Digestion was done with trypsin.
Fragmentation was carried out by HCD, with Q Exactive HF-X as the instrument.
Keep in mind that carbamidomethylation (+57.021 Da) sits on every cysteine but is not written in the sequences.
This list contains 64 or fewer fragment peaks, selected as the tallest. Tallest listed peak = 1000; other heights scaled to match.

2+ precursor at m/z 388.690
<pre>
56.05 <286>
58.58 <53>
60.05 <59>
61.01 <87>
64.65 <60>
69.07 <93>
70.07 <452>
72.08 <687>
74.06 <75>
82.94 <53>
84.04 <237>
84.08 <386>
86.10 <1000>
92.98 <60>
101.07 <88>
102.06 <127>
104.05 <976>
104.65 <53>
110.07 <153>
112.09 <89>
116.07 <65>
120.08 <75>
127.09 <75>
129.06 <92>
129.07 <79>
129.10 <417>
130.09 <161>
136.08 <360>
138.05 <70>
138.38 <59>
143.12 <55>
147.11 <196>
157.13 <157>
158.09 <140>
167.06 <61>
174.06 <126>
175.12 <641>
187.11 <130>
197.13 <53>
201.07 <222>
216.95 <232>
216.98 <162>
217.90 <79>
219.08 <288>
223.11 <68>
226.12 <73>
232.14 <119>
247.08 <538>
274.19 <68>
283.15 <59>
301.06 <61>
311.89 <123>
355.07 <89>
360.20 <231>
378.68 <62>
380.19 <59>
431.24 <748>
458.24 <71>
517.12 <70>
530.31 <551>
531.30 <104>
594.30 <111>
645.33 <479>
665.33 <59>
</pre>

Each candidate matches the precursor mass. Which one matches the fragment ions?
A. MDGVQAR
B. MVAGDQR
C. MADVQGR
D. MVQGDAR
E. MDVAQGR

MDVAQGR, listed as E.

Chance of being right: 0.99
What each peak is:
104.05: immonium M
431.24: y4+
72.08: immonium V
175.12: y1+
530.31: y5+
247.08: b2+
645.33: y6+
219.08: a2+
84.04: immonium Q-NH3
360.20: y3+
158.09: y1-NH3+
232.14: y2+
112.09: immonium R-NH3
101.07: immonium Q